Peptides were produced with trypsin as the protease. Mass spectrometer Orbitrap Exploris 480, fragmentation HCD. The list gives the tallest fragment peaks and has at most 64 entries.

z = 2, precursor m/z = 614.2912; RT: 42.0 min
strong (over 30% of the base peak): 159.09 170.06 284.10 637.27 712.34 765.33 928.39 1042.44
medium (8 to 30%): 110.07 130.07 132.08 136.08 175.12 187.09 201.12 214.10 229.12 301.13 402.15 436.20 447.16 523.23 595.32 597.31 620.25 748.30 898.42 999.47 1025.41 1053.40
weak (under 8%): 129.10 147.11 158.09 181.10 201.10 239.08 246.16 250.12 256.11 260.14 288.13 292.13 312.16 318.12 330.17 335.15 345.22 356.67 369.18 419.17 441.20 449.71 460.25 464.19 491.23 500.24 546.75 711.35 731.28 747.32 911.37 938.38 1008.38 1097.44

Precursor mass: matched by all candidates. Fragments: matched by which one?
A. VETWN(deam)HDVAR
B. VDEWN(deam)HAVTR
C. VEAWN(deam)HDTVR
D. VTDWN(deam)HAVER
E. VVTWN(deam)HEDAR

A, sequence VETWN(deam)HDVAR. Matched b and y ion counts: 13 for A, 1 for B, 4 for C, 2 for D and 3 for E.

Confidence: very strong
Matched peaks: 175.12 = y1 | 246.16 = y2 | 345.22 = y3 | 460.25 = y4 | 597.31 = y5 | 712.34 = y6 | 356.67 = y6^2 | 898.42 = y7 | 449.71 = y7^2 | 999.47 = y8 | 500.24 = y8^2 | 229.12 = b2 | 330.17 = b3 | 158.09 = y1-NH3 | 441.20 = y7-NH3^2 | 491.23 = y8-H2O^2 | 312.16 = b3-H2O | 201.12 = a2 | 110.07 = imm H | 159.09 = imm W